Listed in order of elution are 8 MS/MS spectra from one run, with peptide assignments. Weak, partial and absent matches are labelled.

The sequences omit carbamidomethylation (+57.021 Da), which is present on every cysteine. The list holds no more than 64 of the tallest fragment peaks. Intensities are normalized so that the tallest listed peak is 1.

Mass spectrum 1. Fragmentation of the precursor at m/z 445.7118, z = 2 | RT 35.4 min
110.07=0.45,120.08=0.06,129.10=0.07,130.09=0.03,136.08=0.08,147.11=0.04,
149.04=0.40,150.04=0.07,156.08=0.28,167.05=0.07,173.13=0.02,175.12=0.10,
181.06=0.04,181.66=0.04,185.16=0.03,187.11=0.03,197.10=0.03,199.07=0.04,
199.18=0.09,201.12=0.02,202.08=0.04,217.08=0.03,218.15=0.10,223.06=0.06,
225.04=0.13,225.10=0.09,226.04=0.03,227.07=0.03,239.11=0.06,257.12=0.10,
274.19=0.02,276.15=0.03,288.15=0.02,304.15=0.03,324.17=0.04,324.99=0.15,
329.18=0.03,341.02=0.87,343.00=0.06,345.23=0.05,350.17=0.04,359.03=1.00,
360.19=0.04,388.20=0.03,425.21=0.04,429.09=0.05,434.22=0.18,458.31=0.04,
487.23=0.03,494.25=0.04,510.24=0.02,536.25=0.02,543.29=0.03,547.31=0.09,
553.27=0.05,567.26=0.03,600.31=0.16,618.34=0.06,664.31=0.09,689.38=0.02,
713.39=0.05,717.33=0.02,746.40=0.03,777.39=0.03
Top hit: HSVYFTH (uncertain, 50%)
Neutral mass: 889.409 Da
Labelled peaks: imm. H 110.07; imm. F 120.08; imm. Y 136.08; y1 156.08; a2 197.10; b2 225.10; y2-H2O 239.11; y2 257.12; b3 324.17; int SVY 350.17; b4 487.23; y4 567.26

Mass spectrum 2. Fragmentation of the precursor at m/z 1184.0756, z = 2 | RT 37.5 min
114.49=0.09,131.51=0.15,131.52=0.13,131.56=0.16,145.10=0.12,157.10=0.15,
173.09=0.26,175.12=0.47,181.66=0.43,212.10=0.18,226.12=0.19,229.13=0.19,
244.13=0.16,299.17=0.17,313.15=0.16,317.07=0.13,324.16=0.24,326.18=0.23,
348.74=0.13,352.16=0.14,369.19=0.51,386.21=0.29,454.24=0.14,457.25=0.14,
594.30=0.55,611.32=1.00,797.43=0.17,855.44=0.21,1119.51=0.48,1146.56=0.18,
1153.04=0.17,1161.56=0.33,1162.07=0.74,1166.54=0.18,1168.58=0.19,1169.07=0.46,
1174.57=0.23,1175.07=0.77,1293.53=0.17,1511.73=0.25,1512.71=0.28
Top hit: TAASPSPSRPQSSSNNSVPGAPNR selected as M+1 (probable, 90%)
Modifications: none
Elemental formula: C95H156N34O37
Calculated monoisotopic mass: 2365.1371 Da
Matched intensity: 50%
Protein match: DNA-directed RNA polymerase subunit beta (rpoB, P9WGY9)
Residues: 15-38
Neutral mass: 2366.137 Da (M+1 peak)
Labelled peaks: a2 145.10; b2 173.09; y1 175.12; int PN 212.10; b3-H2O 226.12; b3 244.13; b4-H2O 313.15; y3-NH3 369.19; y3 386.21; y4 457.25; y6-NH3 594.30; y6 611.32; y8 797.43; b9 855.44; precursor-H2O^2 1174.57; precursor-NH3^2 1175.07; y15 1511.73

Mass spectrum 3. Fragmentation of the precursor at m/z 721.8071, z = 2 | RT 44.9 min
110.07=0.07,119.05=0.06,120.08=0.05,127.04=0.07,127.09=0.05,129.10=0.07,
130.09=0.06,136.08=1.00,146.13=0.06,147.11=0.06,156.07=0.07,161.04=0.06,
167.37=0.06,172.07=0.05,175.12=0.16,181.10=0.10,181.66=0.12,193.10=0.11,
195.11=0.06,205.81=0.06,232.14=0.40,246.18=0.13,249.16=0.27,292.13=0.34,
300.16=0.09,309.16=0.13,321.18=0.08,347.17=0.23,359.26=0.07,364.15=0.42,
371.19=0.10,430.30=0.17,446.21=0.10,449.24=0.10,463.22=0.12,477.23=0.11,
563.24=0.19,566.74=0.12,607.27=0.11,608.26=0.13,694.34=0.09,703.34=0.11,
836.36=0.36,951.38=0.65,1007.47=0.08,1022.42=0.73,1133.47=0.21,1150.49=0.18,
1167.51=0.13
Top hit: AGYQADLCTDDGR selected as M+1 (secure, 99%)
Modifications: only the fixed ones
Elemental formula: C57H88N18O24S
Calculated monoisotopic mass: 1440.5940 Da
Matched intensity: 53%
Protein match: Copper-exporting P-type ATPase (ctpA, P9WPU1)
Residues: 73-85
Neutral mass: 1441.600 Da (M+1 peak)
Labelled peaks: imm. Y 136.08; y1 175.12; y2 232.14; b3 292.13; int ADL 300.16; y3 347.17; y5 563.24; y10-H2O^2 566.74; y7 836.36; y8 951.38; y9 1022.42; y10 1150.49

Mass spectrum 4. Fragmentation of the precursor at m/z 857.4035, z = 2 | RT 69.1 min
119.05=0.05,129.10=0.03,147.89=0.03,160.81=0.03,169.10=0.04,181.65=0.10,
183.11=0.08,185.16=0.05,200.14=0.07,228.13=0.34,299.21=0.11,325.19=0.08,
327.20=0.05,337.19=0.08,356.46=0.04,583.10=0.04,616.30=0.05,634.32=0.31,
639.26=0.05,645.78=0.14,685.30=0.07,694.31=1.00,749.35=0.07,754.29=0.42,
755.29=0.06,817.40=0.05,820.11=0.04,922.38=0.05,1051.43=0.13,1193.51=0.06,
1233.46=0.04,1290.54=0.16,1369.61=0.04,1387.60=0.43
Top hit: AGVVPPAEEDDPAEW[Trp->Kynurenin]K (uncertain, 40%)
Neutral mass: 1712.792 Da
Labelled peaks: y1-H2O 129.10; int PA 169.10; a3 200.14; b3 228.13; a4 299.21; b4 327.20; y2 337.19; y5-H2O 616.30; y5 634.32; y11^2 645.78; y12-H2O^2 685.30; y12^2 694.31; y6 749.35; y10 1193.51; y11 1290.54; y12-H2O 1369.61; y12 1387.60

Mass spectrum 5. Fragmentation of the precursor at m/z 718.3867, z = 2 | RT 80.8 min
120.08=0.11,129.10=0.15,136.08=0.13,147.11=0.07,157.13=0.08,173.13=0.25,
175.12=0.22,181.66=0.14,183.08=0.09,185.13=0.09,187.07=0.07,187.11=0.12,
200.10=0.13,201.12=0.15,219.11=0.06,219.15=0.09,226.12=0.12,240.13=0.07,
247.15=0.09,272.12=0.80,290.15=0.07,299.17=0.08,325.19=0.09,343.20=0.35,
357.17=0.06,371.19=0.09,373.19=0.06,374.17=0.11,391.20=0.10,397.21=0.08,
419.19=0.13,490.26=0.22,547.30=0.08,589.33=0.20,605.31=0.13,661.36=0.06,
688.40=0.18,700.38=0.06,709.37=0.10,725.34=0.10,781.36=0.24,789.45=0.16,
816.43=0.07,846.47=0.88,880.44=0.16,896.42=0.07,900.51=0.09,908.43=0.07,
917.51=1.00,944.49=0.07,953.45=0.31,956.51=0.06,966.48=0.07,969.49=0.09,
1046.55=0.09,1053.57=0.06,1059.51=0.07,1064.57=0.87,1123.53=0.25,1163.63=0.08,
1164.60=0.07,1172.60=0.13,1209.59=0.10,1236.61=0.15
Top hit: VGDVFAGTVVVSER selected as M+1 (secure, 99%)
Modifications: none
Elemental formula: C63H103N17O21
Calculated monoisotopic mass: 1433.7514 Da
Matched intensity: 57%
Protein match: Possible conserved membrane protein (Rv3695, O69663)
Residues: 138-151
Neutral mass: 1434.759 Da (M+1 peak)
Labelled peaks: imm. F 120.08; a2 129.10; int TV-CO 173.13; y1 175.12; int VS 187.11; int TV 201.12; int FA 219.11; int VF-CO 219.15; int VF 247.15; b3 272.12; b4 371.19; y3-H2O 373.19; y3 391.20; int GDVF 419.19; y4 490.26; y5 589.33; y6 688.40; precursor-NH3^2 709.37; y7 789.45; y8 846.47; y9 917.51; y10 1064.57

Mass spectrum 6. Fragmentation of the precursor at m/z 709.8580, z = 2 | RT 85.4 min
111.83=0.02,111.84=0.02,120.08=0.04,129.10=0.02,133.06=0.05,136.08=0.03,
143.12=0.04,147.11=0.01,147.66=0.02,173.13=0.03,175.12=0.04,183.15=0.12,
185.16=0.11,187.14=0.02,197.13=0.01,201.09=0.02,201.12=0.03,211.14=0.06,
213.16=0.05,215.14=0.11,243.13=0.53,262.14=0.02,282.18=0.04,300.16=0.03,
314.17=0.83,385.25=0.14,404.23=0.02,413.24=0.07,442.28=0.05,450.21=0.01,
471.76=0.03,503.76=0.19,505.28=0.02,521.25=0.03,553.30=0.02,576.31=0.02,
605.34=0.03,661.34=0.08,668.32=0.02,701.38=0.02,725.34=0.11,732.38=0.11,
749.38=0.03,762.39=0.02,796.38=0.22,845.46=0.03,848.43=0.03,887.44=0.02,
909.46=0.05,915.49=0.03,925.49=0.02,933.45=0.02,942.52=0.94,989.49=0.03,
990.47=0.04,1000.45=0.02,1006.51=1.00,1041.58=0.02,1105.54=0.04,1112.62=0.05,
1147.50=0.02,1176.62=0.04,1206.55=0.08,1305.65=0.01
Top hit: LVTDGGNWATWAK (probable, 90%)
Modifications: none
Elemental formula: C65H95N17O19
Calculated monoisotopic mass: 1417.6990 Da
Matched intensity: 7%
Protein match: Conserved protein (Rv1919c, O53961)
Residues: 24-36
Neutral mass: 1417.701 Da
Labelled peaks: y1-H2O 129.10; y1 147.11; a2 185.16; y2-NH3 201.12; b2 213.16; y3 404.23; y4 505.28; y5 576.31; y6 762.39; y8 933.45; y9 990.47; y11 1206.55; y12 1305.65

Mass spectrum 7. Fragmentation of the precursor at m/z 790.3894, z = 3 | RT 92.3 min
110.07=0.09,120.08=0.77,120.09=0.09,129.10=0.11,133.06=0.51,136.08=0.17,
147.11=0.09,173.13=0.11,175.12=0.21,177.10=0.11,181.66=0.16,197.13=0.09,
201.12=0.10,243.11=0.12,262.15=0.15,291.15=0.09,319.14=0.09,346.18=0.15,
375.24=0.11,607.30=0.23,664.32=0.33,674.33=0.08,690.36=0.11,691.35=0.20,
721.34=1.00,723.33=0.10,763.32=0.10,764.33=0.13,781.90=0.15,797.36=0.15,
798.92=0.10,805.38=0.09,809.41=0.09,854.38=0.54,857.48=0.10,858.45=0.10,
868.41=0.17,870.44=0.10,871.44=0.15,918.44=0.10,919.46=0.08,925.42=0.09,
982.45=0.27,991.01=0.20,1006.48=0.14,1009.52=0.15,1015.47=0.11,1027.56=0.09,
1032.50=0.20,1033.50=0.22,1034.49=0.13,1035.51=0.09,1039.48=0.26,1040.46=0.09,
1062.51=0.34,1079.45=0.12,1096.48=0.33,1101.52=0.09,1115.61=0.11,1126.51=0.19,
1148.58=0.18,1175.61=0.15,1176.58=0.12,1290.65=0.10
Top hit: LSSPVTQNVTFVNQGGW[Dioxidation]M[Oxidation]LSR (uncertain, 40%)
Neutral mass: 2368.146 Da
Labelled peaks: imm. F 120.08; a2 173.13; y1 175.12; b2 201.12; int QGG 243.11; y2 262.15; y3 375.24; y6 797.36; b8-H2O 809.41; y7 854.38; y8-CH4SO 918.44; y8 982.45; y18-H2O^2 1032.50; y9-NH3 1079.45; y9 1096.48

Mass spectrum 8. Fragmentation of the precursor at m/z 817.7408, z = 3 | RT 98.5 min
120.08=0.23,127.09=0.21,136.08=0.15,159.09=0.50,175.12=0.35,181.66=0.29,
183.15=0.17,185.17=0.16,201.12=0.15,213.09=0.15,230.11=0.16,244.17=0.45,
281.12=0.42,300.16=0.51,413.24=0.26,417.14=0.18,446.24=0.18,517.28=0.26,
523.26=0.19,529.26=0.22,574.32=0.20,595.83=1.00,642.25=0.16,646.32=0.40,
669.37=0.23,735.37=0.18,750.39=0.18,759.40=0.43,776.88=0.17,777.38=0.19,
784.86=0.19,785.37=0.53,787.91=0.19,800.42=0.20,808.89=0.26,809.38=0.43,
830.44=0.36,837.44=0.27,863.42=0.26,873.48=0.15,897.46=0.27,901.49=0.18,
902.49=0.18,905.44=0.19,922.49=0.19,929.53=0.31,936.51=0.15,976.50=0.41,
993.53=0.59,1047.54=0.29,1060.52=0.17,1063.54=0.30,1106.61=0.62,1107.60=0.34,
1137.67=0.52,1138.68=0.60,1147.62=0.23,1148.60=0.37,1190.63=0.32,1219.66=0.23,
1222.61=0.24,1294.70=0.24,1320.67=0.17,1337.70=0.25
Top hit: IDAILADVAPADGPDDAALEAAAER selected as M+1 (probable, 90%)
Modifications: none
Elemental formula: C104H168N28O40
Calculated monoisotopic mass: 2449.1973 Da
Matched intensity: 23%
Protein match: Probable transcriptional regulatory protein (Rv1460, O53151)
Residues: 148-172
Neutral mass: 2450.201 Da (M+1 peak)
Labelled peaks: y1 175.12; a2 201.12; b3 300.16; b4 413.24; y4 446.24; y5 517.28; y6 646.32; y7 759.40; y16^2 784.86; y16^2 M+1 785.37; y8 830.44; y9 901.49; y9 M+1 902.49; b13 1222.61

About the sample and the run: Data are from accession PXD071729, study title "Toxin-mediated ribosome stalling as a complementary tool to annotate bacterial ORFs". The sample is from Mycobacterium tuberculosis H37Rv. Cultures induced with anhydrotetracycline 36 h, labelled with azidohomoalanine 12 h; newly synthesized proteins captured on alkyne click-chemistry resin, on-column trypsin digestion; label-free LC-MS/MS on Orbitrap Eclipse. Digestion was done with trypsin. Spectra were acquired on Orbitrap Eclipse.